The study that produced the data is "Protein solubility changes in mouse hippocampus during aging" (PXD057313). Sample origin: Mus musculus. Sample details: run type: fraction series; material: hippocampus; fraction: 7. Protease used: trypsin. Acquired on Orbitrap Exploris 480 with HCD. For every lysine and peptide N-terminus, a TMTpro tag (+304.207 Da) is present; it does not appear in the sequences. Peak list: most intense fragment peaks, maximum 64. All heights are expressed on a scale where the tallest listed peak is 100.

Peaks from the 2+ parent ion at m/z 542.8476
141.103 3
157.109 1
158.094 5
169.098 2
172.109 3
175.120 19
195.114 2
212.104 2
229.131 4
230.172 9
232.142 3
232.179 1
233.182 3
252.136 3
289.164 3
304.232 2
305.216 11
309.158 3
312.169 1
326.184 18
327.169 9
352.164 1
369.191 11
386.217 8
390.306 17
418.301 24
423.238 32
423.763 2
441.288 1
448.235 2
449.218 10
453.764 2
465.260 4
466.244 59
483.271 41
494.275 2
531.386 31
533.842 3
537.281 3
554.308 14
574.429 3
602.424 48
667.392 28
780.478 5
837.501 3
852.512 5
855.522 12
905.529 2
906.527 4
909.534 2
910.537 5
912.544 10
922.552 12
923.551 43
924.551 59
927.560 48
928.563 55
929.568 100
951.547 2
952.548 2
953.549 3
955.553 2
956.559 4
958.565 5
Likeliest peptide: ILAPPGGR
Confidence: confident
Mods: only the fixed ones; Monoisotopic mass: 1083.6725 Da; Matched intensity: 41%; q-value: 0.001; Source protein: Dihydropyrimidinase-related protein 5 (Dpysl5, Q9EQF6); Organism: Mus musculus; Measured neutral mass: 1083.681 Da; Order not shown by the fragments: none
Fragment annotation:
y5-NH3: 466.24
b3: 602.42
y5: 483.27
b2: 531.39
y7: 667.39
b1: 418.30
y1: 175.12
a1: 390.31
y6: 554.31
y4-NH3: 369.19
cleaved tag: 305.22
y4: 386.22
y1-NH3: 158.09
y6-NH3: 537.28
y2: 232.14
int. PPGG: 309.16
a3: 574.43
y3: 289.16
int. PPG: 252.14
precursor-H2O++: 533.84
int. PGG: 212.10
y1-H2O: 157.11